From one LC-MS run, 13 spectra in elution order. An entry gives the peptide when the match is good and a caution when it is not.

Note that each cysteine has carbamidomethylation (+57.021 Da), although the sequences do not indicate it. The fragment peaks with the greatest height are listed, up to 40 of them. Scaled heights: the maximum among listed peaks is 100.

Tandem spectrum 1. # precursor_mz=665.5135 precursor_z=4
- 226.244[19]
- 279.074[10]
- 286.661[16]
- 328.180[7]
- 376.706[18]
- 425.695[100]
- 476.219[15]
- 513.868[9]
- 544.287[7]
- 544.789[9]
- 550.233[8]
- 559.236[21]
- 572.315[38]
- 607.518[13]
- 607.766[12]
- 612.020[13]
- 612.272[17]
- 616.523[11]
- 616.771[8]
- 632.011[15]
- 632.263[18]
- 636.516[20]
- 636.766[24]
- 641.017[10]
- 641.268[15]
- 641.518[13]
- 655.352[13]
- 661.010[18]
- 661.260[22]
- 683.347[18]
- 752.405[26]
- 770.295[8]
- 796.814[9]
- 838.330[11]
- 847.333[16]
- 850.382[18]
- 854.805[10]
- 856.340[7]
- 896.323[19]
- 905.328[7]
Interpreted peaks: 279.074 = internal-T[+79.9663]P | 286.661 = y6^2 | 328.180 = y7-H3PO4^2 | 376.706 = y8-H3PO4^2 | 425.695 = y8^2 | 476.219 = y9^2 | 559.236 = b10-H3PO4^2 | 572.315 = y6 | 607.766 = b11-H3PO4^2 | 641.017 = precursor-H3PO4^4 | 641.268 = precursor-H3PO4^4+i | 641.518 = precursor-H3PO4^4+2i | 655.352 = y7-H3PO4 | 661.010 = precursor-H2O^4 | 661.260 = precursor-NH3^4 | 752.405 = y8-H3PO4 | 770.295 = b14-H3PO4^2 | 850.382 = y8 | 854.805 = b15^2 | 856.340 = b16-H3PO4^2 | 896.323 = b16-H2O^2 | 905.328 = b16^2
Top hit: HSHHHHSSST[+79.9663]PSS[+79.9663]AATPT[+79.9663]PTAGAR (confidence 0.10) / HSHHHHSSST[+79.9663]PS[+79.9663]SAATPT[+79.9663]PTAGAR (confidence 0.10) / HSHHHHS[+79.9663]SSTPS[+79.9663]SAATPT[+79.9663]PTAGAR (confidence 0.10) / HS[+79.9663]HHHHSSSTPS[+79.9663]SAATPT[+79.9663]PTAGAR (confidence 0.05)

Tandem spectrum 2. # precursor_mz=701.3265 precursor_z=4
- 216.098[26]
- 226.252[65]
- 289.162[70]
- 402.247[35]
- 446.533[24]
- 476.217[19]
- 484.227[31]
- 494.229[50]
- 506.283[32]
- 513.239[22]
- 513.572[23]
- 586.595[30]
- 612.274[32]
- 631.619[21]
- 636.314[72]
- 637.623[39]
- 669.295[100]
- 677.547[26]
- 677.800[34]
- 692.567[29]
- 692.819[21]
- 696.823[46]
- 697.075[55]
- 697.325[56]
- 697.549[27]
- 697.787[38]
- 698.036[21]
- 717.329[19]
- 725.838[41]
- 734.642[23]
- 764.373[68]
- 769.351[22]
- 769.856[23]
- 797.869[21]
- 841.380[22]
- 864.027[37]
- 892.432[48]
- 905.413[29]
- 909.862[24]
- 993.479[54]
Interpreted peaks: 216.098 = internal-SQ | 289.162 = y3 | 402.247 = y4 | 446.533 = b13^3 | 476.217 = b9^2 | 484.227 = b14^3 | 513.239 = b15^3 | 513.572 = b15^3+i | 612.274 = b12^2 | 636.314 = y6 | 637.623 = b19^3 | 669.295 = b13^2 | 696.823 = precursor-H2O^4 | 697.075 = precursor-NH3^4 | 697.325 = precursor-NH3^4+i | 717.329 = b14-NH3^2 | 725.838 = b14^2 | 764.373 = y7 | 769.351 = b15^2 | 769.856 = b15^2+i | 797.869 = b16^2 | 841.380 = b17^2 | 892.432 = y8 | 905.413 = b18^2 | 993.479 = y9
Top hit: HNKPANSSN[+0.9840]GSQNLSGSQTQQSM[+15.9949]IGGR (confidence 0.65) / HN[+0.9840]KPANSSNGSQNLSGSQTQQSM[+15.9949]IGGR (confidence 0.15) / HNKPAN[+0.9840]SSNGSQNLSGSQTQQSM[+15.9949]IGGR (confidence 0.10)

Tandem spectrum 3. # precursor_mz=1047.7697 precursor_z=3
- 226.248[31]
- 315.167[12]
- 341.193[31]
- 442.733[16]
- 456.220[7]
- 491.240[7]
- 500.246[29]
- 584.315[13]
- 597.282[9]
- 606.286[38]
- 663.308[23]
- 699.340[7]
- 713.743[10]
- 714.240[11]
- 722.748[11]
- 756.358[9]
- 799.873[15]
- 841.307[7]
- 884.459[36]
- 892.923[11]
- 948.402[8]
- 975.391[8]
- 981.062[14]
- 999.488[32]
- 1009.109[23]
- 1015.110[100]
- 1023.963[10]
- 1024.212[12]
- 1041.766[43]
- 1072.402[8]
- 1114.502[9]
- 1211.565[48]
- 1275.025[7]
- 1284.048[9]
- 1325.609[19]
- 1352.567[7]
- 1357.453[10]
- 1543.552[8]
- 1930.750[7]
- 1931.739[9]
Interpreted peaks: 315.167 = b3 | 341.193 = y3 | 442.733 = y8^2 | 456.220 = y4 | 491.240 = y9-H2O^2 | 500.246 = y9^2 | 584.315 = y5 | 597.282 = y11-H2O^2 | 606.286 = y11^2 | 663.308 = y12^2 | 699.340 = y6 | 713.743 = b12-H2O^2 | 714.240 = b12-NH3^2 | 722.748 = b12^2 | 756.358 = y14^2 | 799.873 = y15^2 | 884.459 = y8 | 892.923 = y17^2 | 981.062 = y26^3 | 999.488 = y9 | 1015.110 = precursor-H3PO4^3 | 1041.766 = precursor-H2O^3 | 1114.502 = y10 | 1211.565 = y11 | 1275.025 = y23^2 | 1325.609 = y12 | 1357.453 = b11 | 1543.552 = b13 | 1930.750 = b17 | 1931.739 = b17+i
Top hit: TVNYDS[+79.9663]HDETDSVSSVNPDN[+0.9840]GKDKDHGK (confidence 0.90)
Explained intensity: 83%; Backbone bonds with an ion: 16 of 27

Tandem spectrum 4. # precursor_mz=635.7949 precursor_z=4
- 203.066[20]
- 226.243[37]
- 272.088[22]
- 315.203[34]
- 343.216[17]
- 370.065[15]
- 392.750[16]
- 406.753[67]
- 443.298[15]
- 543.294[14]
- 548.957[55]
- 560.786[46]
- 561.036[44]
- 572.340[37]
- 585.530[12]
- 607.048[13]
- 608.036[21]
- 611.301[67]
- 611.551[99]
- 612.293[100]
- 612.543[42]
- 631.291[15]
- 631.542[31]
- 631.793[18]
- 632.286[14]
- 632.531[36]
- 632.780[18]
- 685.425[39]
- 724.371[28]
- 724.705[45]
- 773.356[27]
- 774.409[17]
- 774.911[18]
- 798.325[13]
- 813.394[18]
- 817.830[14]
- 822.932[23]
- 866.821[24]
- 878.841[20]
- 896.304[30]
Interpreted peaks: 203.066 = b2 | 272.088 = b3-H3PO4 | 315.203 = y3 | 343.216 = y6^2 | 370.065 = b3 | 392.750 = y7^2 | 443.298 = y4 | 543.294 = y10^2 | 548.957 = y15^3 | 572.340 = y5 | 611.301 = precursor-H3PO4^4 | 611.551 = precursor-H3PO4^4+i | 631.291 = precursor-H2O^4 | 631.542 = precursor-NH3^4 | 631.793 = precursor-NH3^4+i | 685.425 = y6 | 724.371 = y20^3 | 724.705 = y20^3+i | 774.409 = y14^2 | 774.911 = y14^2+i | 798.325 = b8-H3PO4 | 822.932 = y15^2 | 878.841 = b16^2 | 896.304 = b8
Top hit: SDS[+79.9663]PGKDEPGYNKN[+0.9840]GEVLEKPAK (confidence 0.85)
Explained intensity: 57%; Backbone bonds with an ion: 10 of 22; Species: Arabidopsis thaliana

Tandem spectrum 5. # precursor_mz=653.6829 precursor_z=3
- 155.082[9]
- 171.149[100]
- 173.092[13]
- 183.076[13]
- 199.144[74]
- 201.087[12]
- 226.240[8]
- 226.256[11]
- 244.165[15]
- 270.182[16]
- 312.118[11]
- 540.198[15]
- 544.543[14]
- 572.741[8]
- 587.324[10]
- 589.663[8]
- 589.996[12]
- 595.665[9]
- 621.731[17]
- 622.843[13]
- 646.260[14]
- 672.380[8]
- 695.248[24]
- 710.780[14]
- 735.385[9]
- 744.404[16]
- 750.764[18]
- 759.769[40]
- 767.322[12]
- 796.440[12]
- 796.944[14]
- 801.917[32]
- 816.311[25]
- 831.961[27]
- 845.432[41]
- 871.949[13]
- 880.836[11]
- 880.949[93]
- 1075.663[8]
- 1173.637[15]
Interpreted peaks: 171.149 = a2 | 199.144 = b2 | 244.165 = y2 | 270.182 = b3 | 587.324 = y10^2 | 622.843 = y11^2 | 672.380 = y12^2 | 735.385 = y6 | 744.404 = y14^2 | 796.440 = y16-H3PO4^2 | 796.944 = y16-H3PO4^2+i | 801.917 = y15^2 | 831.961 = y17-H3PO4^2 | 845.432 = y16^2 | 871.949 = y17-H2O^2 | 880.949 = y17^2 | 1075.663 = y10-H3PO4 | 1173.637 = y10
Top hit: VVASN[+0.9840]GSVAPNVKPVKS[+79.9663]PK (confidence 0.85)
Explained intensity: 62%; Backbone bonds with an ion: 9 of 18

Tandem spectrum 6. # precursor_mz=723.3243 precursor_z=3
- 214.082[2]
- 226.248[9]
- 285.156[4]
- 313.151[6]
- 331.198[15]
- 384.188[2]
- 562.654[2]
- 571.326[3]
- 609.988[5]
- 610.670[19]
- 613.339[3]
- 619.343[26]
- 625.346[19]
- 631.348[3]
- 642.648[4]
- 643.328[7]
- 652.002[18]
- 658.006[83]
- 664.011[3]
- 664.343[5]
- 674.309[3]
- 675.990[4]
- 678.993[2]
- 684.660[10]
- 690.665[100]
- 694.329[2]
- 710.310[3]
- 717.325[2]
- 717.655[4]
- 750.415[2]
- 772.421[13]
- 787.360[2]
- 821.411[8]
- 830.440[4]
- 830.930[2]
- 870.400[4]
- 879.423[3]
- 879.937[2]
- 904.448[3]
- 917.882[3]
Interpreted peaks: 214.082 = b3-H3PO4 | 313.151 = b4-H3PO4 | 331.198 = y3 | 384.188 = b5-H3PO4 | 690.665 = precursor-H3PO4^3 | 710.310 = y6 | 717.325 = precursor-H2O^3 | 717.655 = precursor-NH3^3 | 750.415 = b8-H3PO4 | 787.360 = y13^2 | 830.440 = y15-H3PO4^2 | 870.400 = b16-H3PO4^2 | 879.423 = y15^2
Top hit: S[+79.9663]GSVAIRPSSIS[+79.9663]RPTT[+79.9663]PSK (confidence 0.15) / S[+79.9663]GSVAIRPSS[+79.9663]ISRPTT[+79.9663]PSK (confidence 0.15) / SGS[+79.9663]VAIRPSS[+79.9663]ISRPTT[+79.9663]PSK (confidence 0.10) / SGS[+79.9663]VAIRPSSIS[+79.9663]RPTT[+79.9663]PSK (confidence 0.10)

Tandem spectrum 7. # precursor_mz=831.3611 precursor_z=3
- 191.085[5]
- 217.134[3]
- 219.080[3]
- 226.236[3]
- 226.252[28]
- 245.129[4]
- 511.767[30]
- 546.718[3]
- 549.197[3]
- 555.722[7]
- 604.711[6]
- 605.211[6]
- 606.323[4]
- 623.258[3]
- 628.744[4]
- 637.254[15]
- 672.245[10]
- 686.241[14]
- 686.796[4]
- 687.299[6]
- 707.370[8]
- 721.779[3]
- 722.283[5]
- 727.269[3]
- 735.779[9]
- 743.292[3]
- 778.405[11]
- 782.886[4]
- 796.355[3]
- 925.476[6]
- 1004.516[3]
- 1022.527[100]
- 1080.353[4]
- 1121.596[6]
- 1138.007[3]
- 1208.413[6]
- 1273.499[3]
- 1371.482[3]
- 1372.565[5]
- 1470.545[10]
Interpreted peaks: 191.085 = a2 | 217.134 = internal-PF-CO | 219.080 = b2 | 245.129 = internal-PF | 511.767 = y10^2 | 555.722 = b13-H3PO4^2 | 604.711 = b13^2 | 605.211 = b13^2+i | 606.323 = y6 | 637.254 = b14-H3PO4^2 | 686.241 = b14^2 | 686.796 = b15-H3PO4^2 | 687.299 = b15-H3PO4^2+i | 707.370 = y7 | 727.269 = b15-NH3^2 | 735.779 = b15^2 | 778.405 = y8 | 925.476 = y9 | 1004.516 = y10-H2O | 1022.527 = y10 | 1080.353 = b12 | 1121.596 = y11 | 1208.413 = b13 | 1273.499 = b14-H3PO4 | 1371.482 = b14 | 1372.565 = b15-H3PO4 | 1470.545 = b15
Top hit: SMGGGS[+79.9663]SHGGGQQYVPFATSSGSLR (confidence 0.45) / SMGGGSS[+79.9663]HGGGQQYVPFATSSGSLR (confidence 0.40)

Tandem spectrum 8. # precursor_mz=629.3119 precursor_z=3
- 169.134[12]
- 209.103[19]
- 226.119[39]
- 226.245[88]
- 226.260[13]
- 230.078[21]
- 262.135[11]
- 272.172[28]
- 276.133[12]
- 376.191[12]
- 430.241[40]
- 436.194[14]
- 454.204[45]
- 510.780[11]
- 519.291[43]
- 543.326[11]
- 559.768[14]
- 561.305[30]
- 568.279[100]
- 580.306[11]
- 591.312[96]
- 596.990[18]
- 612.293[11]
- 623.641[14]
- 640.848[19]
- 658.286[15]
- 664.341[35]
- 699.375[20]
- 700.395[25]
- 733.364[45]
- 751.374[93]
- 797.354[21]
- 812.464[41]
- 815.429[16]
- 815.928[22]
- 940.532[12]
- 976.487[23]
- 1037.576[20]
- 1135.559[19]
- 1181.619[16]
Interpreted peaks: 209.103 = b2 | 226.119 = internal-PQ | 272.172 = y2 | 276.133 = b6^2 | 376.191 = b8^2 | 430.241 = y4 | 436.194 = b5-H2O | 454.204 = b5 | 519.291 = y10-H3PO4^2 | 543.326 = y5 | 559.768 = y10-NH3^2 | 568.279 = y10^2 | 623.641 = precursor-NH3^3 | 664.341 = b7 | 699.375 = y7-H3PO4 | 733.364 = b8-H2O | 751.374 = b8 | 797.354 = y7 | 812.464 = y8-H3PO4 | 976.487 = b10 | 1037.576 = y10-H3PO4 | 1135.559 = y10
Top hit: HASASPLSPQLS[+79.9663]SLGTPR (confidence 0.60) / HASASPLSPQLSS[+79.9663]LGTPR (confidence 0.40)

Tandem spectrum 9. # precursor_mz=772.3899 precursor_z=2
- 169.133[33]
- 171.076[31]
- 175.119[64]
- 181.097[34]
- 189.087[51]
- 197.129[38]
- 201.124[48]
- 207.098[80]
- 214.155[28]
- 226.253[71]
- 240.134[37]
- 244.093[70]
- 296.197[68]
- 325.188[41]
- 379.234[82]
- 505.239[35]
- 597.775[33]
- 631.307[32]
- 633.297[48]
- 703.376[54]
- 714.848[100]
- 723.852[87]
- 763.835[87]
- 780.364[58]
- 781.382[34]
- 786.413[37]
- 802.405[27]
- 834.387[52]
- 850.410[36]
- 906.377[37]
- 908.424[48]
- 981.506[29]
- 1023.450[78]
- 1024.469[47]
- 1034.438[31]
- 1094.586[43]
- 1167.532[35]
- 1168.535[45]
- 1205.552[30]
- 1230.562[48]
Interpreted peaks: 189.087 = y2-H2O | 201.124 = b2 | 207.098 = y2 | 296.197 = b3-H2O | 325.188 = internal-PVQ | 906.377 = y8 | 981.506 = b9 | 1034.438 = y9 | 1094.586 = b10 | 1230.562 = y11
Top hit: LSLPVQNNN[+0.9840]INEST (confidence 0.35) / LSLPVQNN[+0.9840]NINEST (confidence 0.25) / LSLPVQN[+0.9840]NNINEST (confidence 0.25)

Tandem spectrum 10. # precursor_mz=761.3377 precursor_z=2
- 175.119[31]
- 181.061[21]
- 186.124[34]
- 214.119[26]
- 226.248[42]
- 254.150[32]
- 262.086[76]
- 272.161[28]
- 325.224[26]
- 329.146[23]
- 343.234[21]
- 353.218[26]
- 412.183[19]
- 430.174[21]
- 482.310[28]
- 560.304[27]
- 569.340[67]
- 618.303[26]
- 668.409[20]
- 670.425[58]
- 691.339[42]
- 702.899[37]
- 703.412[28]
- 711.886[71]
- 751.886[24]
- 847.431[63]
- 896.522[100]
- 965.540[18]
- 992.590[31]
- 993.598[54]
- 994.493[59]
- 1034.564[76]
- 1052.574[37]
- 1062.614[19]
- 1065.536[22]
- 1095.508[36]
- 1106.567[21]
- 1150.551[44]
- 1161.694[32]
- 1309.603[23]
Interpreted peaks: 618.303 = y12-H3PO4^2 | 691.339 = y6 | 847.431 = y8 | 994.493 = y9 | 1065.536 = y10
Top hit: TSS[+79.9663]TAFGVSEAWAK (confidence 0.40) / TSST[+79.9663]AFGVSEAWAK (confidence 0.20) / TS[+79.9663]STAFGVSEAWAK (confidence 0.20) / T[+79.9663]SSTAFGVSEAWAK (confidence 0.15)

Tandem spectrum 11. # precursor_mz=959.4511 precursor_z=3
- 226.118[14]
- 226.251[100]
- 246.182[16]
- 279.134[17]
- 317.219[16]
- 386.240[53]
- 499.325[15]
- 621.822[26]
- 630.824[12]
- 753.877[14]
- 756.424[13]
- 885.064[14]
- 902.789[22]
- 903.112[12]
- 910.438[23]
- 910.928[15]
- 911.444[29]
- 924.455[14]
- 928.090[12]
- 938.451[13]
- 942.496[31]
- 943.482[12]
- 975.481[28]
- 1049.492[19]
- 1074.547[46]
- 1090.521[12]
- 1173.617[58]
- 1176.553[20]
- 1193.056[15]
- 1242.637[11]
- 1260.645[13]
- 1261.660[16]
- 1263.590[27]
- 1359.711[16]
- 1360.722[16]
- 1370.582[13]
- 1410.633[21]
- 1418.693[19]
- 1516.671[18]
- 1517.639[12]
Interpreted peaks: 246.182 = y2 | 317.219 = y3 | 621.822 = b12-H2O^2 | 630.824 = b12^2 | 753.877 = b14^2 | 975.481 = b9 | 1074.547 = b10 | 1173.617 = b11 | 1242.637 = b12-H2O | 1260.645 = b12 | 1359.711 = b13 | 1360.722 = b13+i | 1370.582 = y12 | 1517.639 = y13
Top hit: LGFDEGKDIVVSVM[+15.9949]SSM[+31.9898]GEEQICAVK (confidence 0.35)

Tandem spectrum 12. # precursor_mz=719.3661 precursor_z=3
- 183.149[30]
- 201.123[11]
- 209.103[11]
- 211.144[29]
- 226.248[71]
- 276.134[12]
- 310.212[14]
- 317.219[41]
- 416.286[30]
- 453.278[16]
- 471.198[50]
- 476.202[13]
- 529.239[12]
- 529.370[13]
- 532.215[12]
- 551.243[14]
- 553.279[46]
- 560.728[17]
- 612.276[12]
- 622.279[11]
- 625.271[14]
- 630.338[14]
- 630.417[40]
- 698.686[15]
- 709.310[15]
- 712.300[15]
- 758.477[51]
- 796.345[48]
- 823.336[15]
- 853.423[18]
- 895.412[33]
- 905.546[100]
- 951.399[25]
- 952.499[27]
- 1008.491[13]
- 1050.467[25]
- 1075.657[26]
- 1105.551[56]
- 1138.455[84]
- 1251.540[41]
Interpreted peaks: 209.103 = b2 | 276.134 = internal-FQ | 317.219 = y3 | 416.286 = y4 | 453.278 = y8^2 | 471.198 = b4 | 529.370 = y5 | 532.215 = b11-H2O^2 | 560.728 = b12-H2O^2 | 625.271 = b6 | 630.417 = y6 | 712.300 = b7 | 758.477 = y7 | 905.546 = y8 | 1075.657 = y10 | 1138.455 = b12 | 1251.540 = b13
Top hit: HADFPGSNN[-17.0265]GTGLFQTIVGLK (confidence 0.35) / HADFPGSN[-17.0265]NGTGLFQTIVGLK (confidence 0.35)

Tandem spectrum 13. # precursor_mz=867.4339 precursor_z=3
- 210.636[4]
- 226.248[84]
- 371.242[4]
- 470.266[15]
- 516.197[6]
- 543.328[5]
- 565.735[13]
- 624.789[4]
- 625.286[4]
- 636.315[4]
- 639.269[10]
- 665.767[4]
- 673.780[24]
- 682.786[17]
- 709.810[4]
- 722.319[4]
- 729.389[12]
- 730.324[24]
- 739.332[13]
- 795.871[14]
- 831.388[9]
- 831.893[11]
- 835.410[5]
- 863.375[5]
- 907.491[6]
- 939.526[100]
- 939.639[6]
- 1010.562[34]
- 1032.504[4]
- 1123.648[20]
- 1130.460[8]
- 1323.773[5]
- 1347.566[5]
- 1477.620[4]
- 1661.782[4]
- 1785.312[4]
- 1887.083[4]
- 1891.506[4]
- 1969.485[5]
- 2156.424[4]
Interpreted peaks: 371.242 = y3 | 470.266 = y9^2 | 516.197 = b10^2 | 543.328 = y5 | 565.735 = b11^2 | 639.269 = b12^2 | 673.780 = b13-H2O^2 | 682.786 = b13^2 | 729.389 = y7 | 730.324 = b14-H2O^2 | 739.332 = b14^2 | 795.871 = b15^2 | 831.388 = b16^2 | 831.893 = b16^2+i | 939.526 = y9 | 1010.562 = y10 | 1123.648 = y11 | 1130.460 = b11 | 1323.773 = y13 | 1661.782 = b16
Top hit: PNNS[+79.9663]VHGSSAVFSLLAPIGEATPVR (confidence 0.40) / PNNSVHGSS[+79.9663]AVFSLLAPIGEATPVR (confidence 0.25) / PNNSVHGS[+79.9663]SAVFSLLAPIGEATPVR (confidence 0.25)

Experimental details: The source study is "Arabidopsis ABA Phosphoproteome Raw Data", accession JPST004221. Derived from Arabidopsis thaliana. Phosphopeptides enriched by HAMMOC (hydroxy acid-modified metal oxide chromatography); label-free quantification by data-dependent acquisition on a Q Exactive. Protein cleavage by trypsin. The fragmentation method was HCD, and the measurements were made on Q Exactive.